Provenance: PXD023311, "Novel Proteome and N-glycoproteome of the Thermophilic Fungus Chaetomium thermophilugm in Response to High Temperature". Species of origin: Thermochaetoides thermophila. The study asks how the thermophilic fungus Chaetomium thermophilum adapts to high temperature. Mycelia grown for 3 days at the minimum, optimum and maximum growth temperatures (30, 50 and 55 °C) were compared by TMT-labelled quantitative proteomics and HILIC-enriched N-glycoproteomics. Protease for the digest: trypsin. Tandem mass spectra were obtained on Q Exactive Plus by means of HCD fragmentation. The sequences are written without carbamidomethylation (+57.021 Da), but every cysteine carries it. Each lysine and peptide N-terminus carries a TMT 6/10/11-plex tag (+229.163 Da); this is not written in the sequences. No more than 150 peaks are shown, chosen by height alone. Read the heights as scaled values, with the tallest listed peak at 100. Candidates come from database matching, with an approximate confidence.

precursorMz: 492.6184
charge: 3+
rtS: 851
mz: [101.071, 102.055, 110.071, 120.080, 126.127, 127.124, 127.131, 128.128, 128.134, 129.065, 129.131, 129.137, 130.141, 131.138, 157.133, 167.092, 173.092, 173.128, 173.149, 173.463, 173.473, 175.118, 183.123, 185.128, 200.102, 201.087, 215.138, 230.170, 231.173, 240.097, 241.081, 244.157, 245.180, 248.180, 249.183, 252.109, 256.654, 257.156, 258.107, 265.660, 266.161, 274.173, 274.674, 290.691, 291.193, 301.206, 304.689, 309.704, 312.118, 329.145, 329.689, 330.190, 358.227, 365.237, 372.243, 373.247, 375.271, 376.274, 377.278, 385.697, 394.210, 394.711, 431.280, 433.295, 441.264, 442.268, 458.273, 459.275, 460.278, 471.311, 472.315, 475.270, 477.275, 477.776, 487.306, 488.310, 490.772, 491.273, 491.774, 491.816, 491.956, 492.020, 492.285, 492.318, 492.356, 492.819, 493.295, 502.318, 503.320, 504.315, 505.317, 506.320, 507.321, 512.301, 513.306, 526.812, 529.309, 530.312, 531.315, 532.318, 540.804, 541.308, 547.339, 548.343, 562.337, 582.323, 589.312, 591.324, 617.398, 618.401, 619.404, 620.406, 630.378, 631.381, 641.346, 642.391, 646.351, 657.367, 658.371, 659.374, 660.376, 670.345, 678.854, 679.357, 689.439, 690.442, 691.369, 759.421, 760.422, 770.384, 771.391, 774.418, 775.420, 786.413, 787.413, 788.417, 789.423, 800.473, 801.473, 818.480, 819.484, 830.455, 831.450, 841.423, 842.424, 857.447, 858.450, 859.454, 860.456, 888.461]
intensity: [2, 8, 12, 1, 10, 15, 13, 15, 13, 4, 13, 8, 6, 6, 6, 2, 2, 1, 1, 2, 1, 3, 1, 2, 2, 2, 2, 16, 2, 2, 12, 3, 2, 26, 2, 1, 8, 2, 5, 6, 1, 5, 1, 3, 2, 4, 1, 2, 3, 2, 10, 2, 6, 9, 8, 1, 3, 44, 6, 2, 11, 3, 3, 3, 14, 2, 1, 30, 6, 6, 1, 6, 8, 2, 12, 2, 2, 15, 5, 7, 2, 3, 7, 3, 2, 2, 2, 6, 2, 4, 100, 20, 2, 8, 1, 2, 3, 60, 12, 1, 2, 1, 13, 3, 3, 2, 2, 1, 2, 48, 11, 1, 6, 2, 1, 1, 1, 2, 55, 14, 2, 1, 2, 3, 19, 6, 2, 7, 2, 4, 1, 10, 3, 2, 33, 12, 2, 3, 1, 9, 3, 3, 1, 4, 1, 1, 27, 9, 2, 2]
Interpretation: AASAQEAIEK [99%]
Modified residues: only the fixed ones
Elemental formula: C58[13C]8H112N14[15N]2O21
Bond coverage: 9 of 9
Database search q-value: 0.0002
Species: Chaetomium thermophilum
Precursor neutral mass: 1474.833 Da
Annotated peaks:
376.27	y1
505.32	y2
618.40	y3
309.70	y3 2+
689.44	y4
818.48	y5
301.21	b1
372.24	b2
459.28	b3
530.31	b4
658.37	b5
787.41	b6
858.45	b7
487.31	y2-H2O
244.16	y2-H2O 2+
800.47	y5-H2O
441.26	b3-H2O
512.30	b4-H2O
641.35	b5-NH3
770.38	b6-NH3
841.42	b7-NH3
431.28	a3
502.32	a4
630.38	a5
759.42	a6
830.46	a7
157.13	internal-AI-CO
173.09	internal-EA-CO
185.13	internal-AI
200.10	internal-AQ
201.09	internal-EA
240.10	internal-QE-H2O
258.11	internal-QE
329.15	internal-AQE
101.07	imm(Q)
102.06	imm(E)
230.17	tag ion
126.13	tag reporter
127.12	tag reporter
127.13	tag reporter
128.13	tag reporter
128.13	tag reporter
129.13	tag reporter
129.14	tag reporter
130.14	tag reporter
131.14	tag reporter
231.17	tag ion iso1
373.25	b2 iso1
377.28	y1 iso1
442.27	b3-H2O iso1
460.28	b3 iso1
488.31	y2-H2O iso1
503.32	a4 iso1
506.32	y2 iso1
507.32	y2 iso2
513.31	b4-H2O iso1
531.32	b4 iso1
532.32	b4 iso2
619.40	y3 iso1
620.41	y3 iso2
631.38	a5 iso1
659.37	b5 iso1
660.38	b5 iso2
690.44	y4 iso1
760.42	a6 iso1
771.39	b6-NH3 iso1
788.42	b6 iso1
789.42	b6 iso2
801.47	y5-H2O iso1
819.48	y5 iso1
842.42	b7-NH3 iso1
859.45	b7 iso1
860.46	b7 iso2